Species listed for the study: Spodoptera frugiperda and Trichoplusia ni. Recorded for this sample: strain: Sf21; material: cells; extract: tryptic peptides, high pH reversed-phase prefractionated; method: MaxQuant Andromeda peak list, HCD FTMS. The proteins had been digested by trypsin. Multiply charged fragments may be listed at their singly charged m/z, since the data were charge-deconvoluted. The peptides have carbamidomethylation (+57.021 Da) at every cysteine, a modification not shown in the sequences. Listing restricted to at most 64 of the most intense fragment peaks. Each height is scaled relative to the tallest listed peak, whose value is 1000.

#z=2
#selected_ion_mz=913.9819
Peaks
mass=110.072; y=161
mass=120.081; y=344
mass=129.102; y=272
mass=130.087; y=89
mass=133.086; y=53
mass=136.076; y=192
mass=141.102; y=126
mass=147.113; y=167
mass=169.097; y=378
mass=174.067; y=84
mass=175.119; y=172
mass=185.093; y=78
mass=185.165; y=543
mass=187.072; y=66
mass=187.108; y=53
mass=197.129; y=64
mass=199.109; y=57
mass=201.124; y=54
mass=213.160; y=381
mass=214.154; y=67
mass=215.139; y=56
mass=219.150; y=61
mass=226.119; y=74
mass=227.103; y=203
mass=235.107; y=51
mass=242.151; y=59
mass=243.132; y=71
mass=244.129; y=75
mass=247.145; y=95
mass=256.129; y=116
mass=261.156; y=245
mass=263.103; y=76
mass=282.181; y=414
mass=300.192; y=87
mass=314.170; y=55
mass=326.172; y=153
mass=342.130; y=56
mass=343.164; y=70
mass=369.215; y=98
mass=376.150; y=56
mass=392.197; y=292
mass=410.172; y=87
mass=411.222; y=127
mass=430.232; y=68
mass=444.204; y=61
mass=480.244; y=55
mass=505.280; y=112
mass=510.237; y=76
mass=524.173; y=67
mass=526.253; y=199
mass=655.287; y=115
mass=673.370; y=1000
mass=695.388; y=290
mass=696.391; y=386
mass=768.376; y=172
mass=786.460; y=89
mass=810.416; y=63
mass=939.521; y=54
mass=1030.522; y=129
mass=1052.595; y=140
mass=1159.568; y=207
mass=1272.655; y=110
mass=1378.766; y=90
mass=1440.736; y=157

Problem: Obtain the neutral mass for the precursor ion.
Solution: The neutral mass is 1825.949 Da, from (m/z − 1.00728) × 2.

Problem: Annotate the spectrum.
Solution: y1 +K at 147.113; y2 +N at 261.156; y3 +M at 392.197; y4 +I at 505.280; y6 +PA at 673.370; y7 +I at 786.460; y9 +DE at 1030.522; y10 +E at 1159.568; y11 +L at 1272.655; y13 +PA at 1440.736; b2 +LV at 213.160; b3 +S at 300.192; y1-H2O at 129.102; y1-NH3 at 130.087; y2-NH3 at 244.129; b3-H2O at 282.181; b4-H2O at 369.215; a2 at 185.165; internal PA-CO at 141.102; internal PA at 169.097; internal SP at 185.093; internal VS at 187.108; internal LE-CO at 215.139; internal LE at 243.132; internal SPA at 256.129; internal ALE at 314.170; internal SSPA at 343.164; internal PALE at 411.222; internal PALED at 526.253

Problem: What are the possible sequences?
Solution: {"LVSSPALEDEIPAIMNK": "99%"}

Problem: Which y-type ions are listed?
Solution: y1, y2, y3, y4, y6, y7, y9, y10, y11 and y13.

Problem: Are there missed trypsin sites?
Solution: No.

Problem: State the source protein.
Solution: LOW QUALITY PROTEIN: eIF-2-alpha kinase activator GCN1 (LOC118266886, A0A9R0EI93, Spodoptera frugiperda), residues 1353 to 1369 (other genes whose proteins hold it: 1).